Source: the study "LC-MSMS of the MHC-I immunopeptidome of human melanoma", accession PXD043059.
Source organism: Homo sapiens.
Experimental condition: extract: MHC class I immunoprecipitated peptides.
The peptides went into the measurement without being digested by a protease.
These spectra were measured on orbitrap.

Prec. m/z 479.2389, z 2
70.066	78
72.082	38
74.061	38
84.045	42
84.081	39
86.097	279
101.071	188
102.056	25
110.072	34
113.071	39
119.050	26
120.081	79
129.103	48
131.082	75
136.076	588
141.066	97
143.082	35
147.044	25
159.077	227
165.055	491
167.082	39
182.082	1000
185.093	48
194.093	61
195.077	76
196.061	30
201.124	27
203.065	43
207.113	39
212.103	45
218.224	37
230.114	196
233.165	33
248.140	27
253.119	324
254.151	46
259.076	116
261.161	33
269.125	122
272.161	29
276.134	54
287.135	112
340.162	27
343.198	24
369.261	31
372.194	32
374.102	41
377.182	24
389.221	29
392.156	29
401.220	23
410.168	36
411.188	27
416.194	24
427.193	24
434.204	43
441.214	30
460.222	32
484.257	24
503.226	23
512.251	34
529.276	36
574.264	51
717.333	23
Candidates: {"GTQFLSAAY": "99%"}
Molecular formula: C44H64N10O14
Monoisotopic mass: 956.4603 Da
Bonds covered: 6 of 8
From protein: Pre-mRNA-processing factor 17 (CDC40, O60508)
Residues: 344-352
Organism: Homo sapiens
Observed mass: 956.463 Da
What each peak is:
70.066	78 (?)
72.082	38 (?)
74.061	38 (immonium T)
84.045	42 (immonium Q-NH3)
84.081	39 (?)
86.097	279 (immonium L/I)
101.071	188 (immonium Q)
102.056	25 (?)
110.072	34 (?)
113.071	39 (?)
119.050	26 (?)
120.081	79 (immonium F)
129.103	48 (?)
131.082	75 (a2+)
136.076	588 (immonium Y)
141.066	97 (b2-H2O+)
143.082	35 (int(AA))
147.044	25 (?)
159.077	227 (b2+)
165.055	491 (?)
167.082	39 (?)
182.082	1000 (y1+)
185.093	48 (?)
194.093	61 (?)
195.077	76 (?)
196.061	30 (?)
201.124	27 (int(LS))
203.065	43 (?)
207.113	39 (?)
212.103	45 (int(TQ-H2O))
218.224	37 (?)
230.114	196 (int(TQ))
233.165	33 (int(FL-CO))
248.140	27 (int(QF-CO))
253.119	324 (y2+)
254.151	46 (int(LSA-H2O))
259.076	116 (?)
261.161	33 (int(FL))
269.125	122 (b3-H2O+)
272.161	29 (int(LSA))
276.134	54 (int(QF))
287.135	112 (b3+)
340.162	27 (?)
343.198	24 (int(LSAA))
369.261	31 (?)
372.194	32 (?)
374.102	41 (?)
377.182	24 (int(TQF))
389.221	29 (int(QFL))
392.156	29 (?)
401.220	23 (?)
410.168	36 (?)
411.188	27 (y4+)
416.194	24 (b4-H2O+)
427.193	24 (?)
434.204	43 (b4+)
441.214	30 (?)
460.222	32 (?)
484.257	24 (?)
503.226	23 (?)
512.251	34 (?)
529.276	36 (b5-H2O+)
574.264	51 (?)
717.333	23 (?)